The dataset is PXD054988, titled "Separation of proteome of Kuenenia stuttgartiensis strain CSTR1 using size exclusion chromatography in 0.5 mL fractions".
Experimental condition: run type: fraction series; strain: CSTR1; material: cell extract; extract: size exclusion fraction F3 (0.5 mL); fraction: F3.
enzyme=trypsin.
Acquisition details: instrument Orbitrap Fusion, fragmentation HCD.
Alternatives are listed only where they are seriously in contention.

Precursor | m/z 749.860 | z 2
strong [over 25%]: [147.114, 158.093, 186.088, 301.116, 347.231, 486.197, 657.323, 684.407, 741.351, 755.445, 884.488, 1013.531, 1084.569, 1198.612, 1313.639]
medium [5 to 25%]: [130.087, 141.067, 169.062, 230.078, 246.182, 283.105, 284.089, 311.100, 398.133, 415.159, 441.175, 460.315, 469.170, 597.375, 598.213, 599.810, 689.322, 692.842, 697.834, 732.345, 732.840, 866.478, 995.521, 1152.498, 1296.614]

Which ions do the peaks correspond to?
147.114 y1 +K, 246.182 y2 +V, 347.231 y3 +T, 460.315 y4 +L, 597.375 y5 +H, 684.407 y6 +S, 755.445 y7 +A, 884.488 y8 +E, 1013.531 y9 +E, 1084.569 y10 +A, 1198.612 y11 +N, 599.810 y11 2+, 1313.639 y12 +D, 657.323 y12 2+, 692.842 y13 2+ +A, 186.088 b2 +NA, 301.116 b3 +D, 415.159 b4 +N, 486.197 b5 +A, 1152.498 b11, 130.087 y1-NH3, 866.478 y8-H2O, 995.521 y9-H2O, 1296.614 y12-NH3, 169.062 b2-NH3, 283.105 b3-H2O, 284.089 b3-NH3, 398.133 b4-NH3, 469.170 b5-NH3, 598.213 b6-NH3, 158.093 a2, 741.351 parent-NH3 2+, 230.078 int DN

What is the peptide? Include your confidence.
NADNAEEASHLTVK - near certain

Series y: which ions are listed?
y1, y2, y3, y4, y5, y6, y7, y8, y9, y10, y11, y12 and y13.

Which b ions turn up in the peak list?
b2, b3, b4, b5 and b11.